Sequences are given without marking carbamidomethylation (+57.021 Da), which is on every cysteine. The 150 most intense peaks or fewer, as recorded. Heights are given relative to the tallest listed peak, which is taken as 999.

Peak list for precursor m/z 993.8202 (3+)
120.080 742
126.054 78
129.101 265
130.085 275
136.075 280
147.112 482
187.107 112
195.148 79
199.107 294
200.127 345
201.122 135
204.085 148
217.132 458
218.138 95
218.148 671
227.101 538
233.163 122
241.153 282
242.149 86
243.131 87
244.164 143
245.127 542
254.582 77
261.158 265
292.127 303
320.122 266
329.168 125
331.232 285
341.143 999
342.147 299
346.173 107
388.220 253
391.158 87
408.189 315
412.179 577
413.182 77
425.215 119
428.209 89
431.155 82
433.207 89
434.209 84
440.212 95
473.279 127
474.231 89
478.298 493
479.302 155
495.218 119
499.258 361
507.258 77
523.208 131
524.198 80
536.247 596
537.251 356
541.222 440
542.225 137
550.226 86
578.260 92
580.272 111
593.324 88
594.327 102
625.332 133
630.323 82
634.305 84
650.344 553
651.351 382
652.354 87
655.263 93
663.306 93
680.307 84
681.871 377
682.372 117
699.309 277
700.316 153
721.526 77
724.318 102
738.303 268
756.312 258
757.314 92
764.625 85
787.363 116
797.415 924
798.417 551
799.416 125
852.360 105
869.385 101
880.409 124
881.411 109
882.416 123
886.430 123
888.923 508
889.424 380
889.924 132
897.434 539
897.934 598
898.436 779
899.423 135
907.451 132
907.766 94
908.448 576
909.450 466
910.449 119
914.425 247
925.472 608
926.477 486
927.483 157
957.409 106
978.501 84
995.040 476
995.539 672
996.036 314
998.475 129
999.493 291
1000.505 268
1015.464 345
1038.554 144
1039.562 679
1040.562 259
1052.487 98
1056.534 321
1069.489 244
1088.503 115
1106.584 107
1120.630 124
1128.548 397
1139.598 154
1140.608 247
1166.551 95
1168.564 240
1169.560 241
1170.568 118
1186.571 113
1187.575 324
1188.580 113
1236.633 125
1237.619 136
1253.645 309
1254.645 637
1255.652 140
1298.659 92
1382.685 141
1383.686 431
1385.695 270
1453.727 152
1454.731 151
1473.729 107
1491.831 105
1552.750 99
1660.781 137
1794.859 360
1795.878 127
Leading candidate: TSPFYQYSLVPENAENTLQFGDFLAK - confident, 99%
Calculated monoisotopic mass: 2978.4338 Da; Mass error: +1.7 ppm; Intensity explained: 53%; Bonds covered: 16 of 25; Source protein: Dolichyl-diphosphooligosaccharide--protein glycosyltransferase subunit OST6 (OST6, Q03723); Protein positions: 147-172; Observed mass: 2978.439 Da; Order not fixed by the main ion series: T1-F4, Y5-Q6, Y7-V10, P11-N13
Fragment assignments: 120.080 = immonium F | 129.101 = y1-H2O | 130.085 = y1-NH3 | 136.075 = immonium Y | 147.112 = y1 | 201.122 = y2-NH3 | 218.148 = y2 | 320.122 = int(FGD) | 331.232 = y3 | 341.143 = int(PEN) | 342.147 = int(PEN) isotope | 408.189 = int(PFY) | 412.179 = int(PENA) | 413.182 = int(PENA) isotope | 433.207 = b4 | 440.212 = int(VPEN) | 478.298 = y4 | 479.302 = y4 isotope | 495.218 = int(SPFY) | 536.247 = int(PFYQ) | 537.251 = int(PFYQ) isotope | 541.222 = int(PENAE) | 542.225 = int(YQYS) | 578.260 = b5-H2O | 593.324 = y5 | 650.344 = y6 | 651.351 = y6 isotope | 652.354 = y6 2nd isotope | 655.263 = int(PENAEN) | 699.309 = int(PFYQY) | 700.316 = int(PFYQY) isotope | 724.318 = b6 | 797.415 = y7 | 798.417 = y7 isotope | 799.416 = y7 2nd isotope | 869.385 = b7-H2O | 888.923 = y16-NH3 2+ | 889.424 = y16-NH3 2+ isotope | 889.924 = y16-NH3 2+ 2nd isotope | 897.434 = y16 2+ | 897.934 = y16 2+ isotope | 898.436 = y16 2+ 2nd isotope | 908.448 = y8-NH3 | 909.450 = y8-NH3 isotope | 910.449 = y8-NH3 2nd isotope | 925.472 = y8 | 926.477 = y8 isotope | 927.483 = y8 2nd isotope | 1038.554 = y9 | 1069.489 = b9-H2O | 1128.548 = y20 2+ | 1139.598 = y10 | 1168.564 = b10-H2O | 1169.560 = b10-H2O isotope | 1170.568 = b10-H2O 2nd isotope | 1186.571 = b10 | 1253.645 = y11 | 1382.685 = y12 | 1453.727 = y13 | 1454.731 = y13 isotope

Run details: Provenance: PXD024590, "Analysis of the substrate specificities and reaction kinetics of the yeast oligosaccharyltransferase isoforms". The analysed material came from Saccharomyces cerevisiae. Sample details: strain: BY4742 derivative; material: purified oligosaccharyltransferase complex; genotype: OST3 complex only (ost6 deletion, OST3 overexpression, OST4-1D4 tag); extract: tryptic peptides, EndoH deglycosylated. Protease used: trypsin. The instrument was Q Exactive, and the fragmentation method was HCD.